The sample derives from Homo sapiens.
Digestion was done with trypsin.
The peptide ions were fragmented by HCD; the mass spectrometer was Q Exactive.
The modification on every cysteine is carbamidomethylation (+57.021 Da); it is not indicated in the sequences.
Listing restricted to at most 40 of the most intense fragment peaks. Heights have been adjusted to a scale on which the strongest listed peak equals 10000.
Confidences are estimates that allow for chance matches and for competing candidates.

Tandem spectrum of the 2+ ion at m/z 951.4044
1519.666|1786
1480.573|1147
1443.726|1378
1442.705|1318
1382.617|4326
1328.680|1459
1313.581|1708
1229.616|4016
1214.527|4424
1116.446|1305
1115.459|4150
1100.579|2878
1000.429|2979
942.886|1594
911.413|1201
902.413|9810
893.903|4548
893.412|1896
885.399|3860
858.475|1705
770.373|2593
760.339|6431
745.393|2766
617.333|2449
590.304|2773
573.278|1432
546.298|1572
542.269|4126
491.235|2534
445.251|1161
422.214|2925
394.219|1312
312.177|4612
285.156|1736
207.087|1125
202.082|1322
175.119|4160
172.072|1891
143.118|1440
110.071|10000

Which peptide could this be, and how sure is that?
NGLHS[+79.9663]VVDDDLDTEHR
Est. probability: 0.99
Competing matches: none in contention

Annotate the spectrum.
[(110.071, "imm H"), (172.072, "b2"), (175.119, "y1"), (285.156, "b3"), (312.177, "y2"), (394.219, "a4"), (422.214, "b4"), (491.235, "b5-98"), (542.269, "y4"), (590.304, "b6-98"), (760.339, "y13-98^2"), (770.373, "y6"), (885.399, "y7"), (902.413, "precursor-98^2"), (942.886, "precursor-17^2"), (1000.429, "y8"), (1115.459, "y9"), (1214.527, "y10"), (1313.581, "y11"), (1382.617, "y12-98"), (1480.573, "y12"), (1519.666, "y13-98")]

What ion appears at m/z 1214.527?
m/z 1214.527 = y10; the last 10 residues (VDDDLDTEHR), charge 1+.